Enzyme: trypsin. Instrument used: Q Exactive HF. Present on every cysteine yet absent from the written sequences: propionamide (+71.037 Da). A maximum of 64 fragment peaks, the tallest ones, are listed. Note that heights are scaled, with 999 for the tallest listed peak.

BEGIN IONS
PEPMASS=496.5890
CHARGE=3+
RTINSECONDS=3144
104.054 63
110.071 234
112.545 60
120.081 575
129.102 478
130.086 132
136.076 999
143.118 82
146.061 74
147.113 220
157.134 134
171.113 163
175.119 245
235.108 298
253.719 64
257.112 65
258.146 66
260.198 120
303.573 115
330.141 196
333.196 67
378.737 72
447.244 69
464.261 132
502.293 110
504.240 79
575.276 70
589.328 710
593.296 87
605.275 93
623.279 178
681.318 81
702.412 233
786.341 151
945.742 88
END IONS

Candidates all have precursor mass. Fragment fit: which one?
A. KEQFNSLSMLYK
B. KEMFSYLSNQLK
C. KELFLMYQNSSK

It's B: KEMFSYLSNQLK. b and y ions that find a matching peak: 2 for A, 8 for B and 2 for C.

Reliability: confident, 99%
Identified fragments: y1 (147.113), y2 (260.198), y4 (502.293), y5 (589.328), y6 (702.412), b2 (258.146), b5 (623.279), b6 (786.341), y1-H2O (129.102), y1-NH3 (130.086), b5-H2O (605.275), int(FS) (235.108), int(SNQ) (330.141), imm. M (104.054), imm. F (120.081), imm. Y (136.076)